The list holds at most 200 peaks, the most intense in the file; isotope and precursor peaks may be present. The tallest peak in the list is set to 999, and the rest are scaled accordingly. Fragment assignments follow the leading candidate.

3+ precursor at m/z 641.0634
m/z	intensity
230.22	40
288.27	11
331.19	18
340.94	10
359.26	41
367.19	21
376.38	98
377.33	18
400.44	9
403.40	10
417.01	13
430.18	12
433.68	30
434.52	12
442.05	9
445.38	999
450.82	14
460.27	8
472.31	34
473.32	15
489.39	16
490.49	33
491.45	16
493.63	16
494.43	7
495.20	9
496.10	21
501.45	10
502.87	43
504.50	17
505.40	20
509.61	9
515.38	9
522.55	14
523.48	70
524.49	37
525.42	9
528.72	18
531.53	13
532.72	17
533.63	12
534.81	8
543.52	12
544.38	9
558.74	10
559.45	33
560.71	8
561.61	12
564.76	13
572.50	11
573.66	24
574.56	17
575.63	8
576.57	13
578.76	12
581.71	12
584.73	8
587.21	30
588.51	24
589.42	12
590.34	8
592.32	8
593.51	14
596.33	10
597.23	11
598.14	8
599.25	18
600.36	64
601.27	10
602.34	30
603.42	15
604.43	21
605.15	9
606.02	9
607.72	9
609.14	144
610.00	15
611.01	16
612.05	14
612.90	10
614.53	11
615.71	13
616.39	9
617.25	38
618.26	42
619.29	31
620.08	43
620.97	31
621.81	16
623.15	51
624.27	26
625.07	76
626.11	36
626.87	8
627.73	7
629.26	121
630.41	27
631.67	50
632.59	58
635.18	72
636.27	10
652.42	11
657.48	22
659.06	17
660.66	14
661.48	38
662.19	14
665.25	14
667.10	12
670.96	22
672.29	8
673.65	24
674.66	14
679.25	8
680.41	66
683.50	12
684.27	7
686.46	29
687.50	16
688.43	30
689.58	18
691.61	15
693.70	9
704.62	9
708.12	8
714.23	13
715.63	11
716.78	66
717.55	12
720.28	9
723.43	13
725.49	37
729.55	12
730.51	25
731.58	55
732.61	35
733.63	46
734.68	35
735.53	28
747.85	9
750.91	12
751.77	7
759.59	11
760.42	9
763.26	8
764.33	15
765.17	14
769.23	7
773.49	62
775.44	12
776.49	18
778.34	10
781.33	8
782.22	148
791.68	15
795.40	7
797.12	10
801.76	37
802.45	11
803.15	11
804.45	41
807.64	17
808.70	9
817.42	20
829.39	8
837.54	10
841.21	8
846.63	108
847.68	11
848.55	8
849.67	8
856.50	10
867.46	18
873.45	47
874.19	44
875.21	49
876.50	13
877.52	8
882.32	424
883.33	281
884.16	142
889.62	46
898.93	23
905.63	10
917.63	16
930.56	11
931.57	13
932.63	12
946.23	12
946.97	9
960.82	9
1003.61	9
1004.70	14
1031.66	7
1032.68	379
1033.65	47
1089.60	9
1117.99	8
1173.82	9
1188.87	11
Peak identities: 376.38 [y1]; 733.63 [y2]; 889.62 [y4]; 445.38 [y4++]; 502.87 [y5++]; 559.45 [y6++]; 661.48 [y8++]; 725.49 [y9++]; 782.22 [y10++]; 359.26 [b1]; 472.31 [b2]; 600.36 [b3]; 657.48 [b4]; 804.45 [b5]; 1032.68 [b7]; 377.33 [y1 13C]; 473.32 [b2 13C]; 601.27 [b3 13C]; 1033.65 [b7 13C]
Likeliest peptide: [TMT6plex]-ELQGFLDGVK[TMT6plex]K[TMT6plex], probability 0.99
Modified residues: a TMT 6/10/11-plex tag on the N-terminus, a TMT 6/10/11-plex tag on K10 and a TMT 6/10/11-plex tag on K11 | Formula: C80[13C]12H152N17[15N]3O23 | Calculated mass: 1920.1653 Da | Error: +1.6 ppm | Cleavages seen: 9 of 10 | Stretches of unproven order: G8-V9

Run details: The specimen is from Homo sapiens. Sample conditions: run type: fraction series; strain: Jurkat; material: cells; health: T-cell acute lymphoblastic leukemia cell line; time: 4 hours; tmt channels: vehicle (DMSO) x3, ALV1 1 µM, ALV2 1 µM; fraction: 18. Protease used: trypsin. The instrument in this experiment was Orbitrap Fusion Lumos; ions were fragmented by CID. Fragment tolerance: 0.5 m/z.